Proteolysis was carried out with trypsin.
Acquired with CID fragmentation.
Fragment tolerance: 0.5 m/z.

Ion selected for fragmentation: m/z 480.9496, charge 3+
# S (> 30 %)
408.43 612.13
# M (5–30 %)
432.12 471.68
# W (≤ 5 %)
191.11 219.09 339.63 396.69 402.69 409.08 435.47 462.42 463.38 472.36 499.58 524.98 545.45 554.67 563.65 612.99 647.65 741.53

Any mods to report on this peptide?
No modifications to list.

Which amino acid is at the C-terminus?
Arginine [R].

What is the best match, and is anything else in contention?
  FAPQKKPVQIER: 99%

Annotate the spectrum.
191.11 [a2+] | 219.09 [b2+] | 408.43 [y10+++] | 432.12 [y11+++] | 499.58 [y8++] | 612.13 [y10++] | 741.53 [y6+]